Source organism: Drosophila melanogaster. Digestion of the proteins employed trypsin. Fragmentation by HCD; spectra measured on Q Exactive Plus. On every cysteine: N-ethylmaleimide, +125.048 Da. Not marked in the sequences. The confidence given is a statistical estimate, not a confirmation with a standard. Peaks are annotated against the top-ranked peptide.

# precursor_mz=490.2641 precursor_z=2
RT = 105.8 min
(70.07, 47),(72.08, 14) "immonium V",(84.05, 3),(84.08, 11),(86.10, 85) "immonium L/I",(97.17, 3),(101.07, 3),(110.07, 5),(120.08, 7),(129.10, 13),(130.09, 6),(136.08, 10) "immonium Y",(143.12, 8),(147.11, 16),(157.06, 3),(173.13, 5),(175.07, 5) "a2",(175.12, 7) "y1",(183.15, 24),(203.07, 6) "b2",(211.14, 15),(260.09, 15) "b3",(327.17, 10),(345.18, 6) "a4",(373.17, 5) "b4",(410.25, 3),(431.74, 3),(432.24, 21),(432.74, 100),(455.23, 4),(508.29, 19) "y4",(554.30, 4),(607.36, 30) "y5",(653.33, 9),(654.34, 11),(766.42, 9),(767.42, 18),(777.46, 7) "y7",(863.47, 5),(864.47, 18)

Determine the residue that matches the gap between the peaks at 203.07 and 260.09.
Gap: 57.02 | Match: glycine (G) | Residue mass: 57.02

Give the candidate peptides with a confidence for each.
SDGIVGLYR 99%

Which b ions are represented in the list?
b2, b3 and b4.

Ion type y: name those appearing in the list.
y1, y4, y5 and y7.

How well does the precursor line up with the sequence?
Expected m/z 490.2640; deviation +0.2 ppm.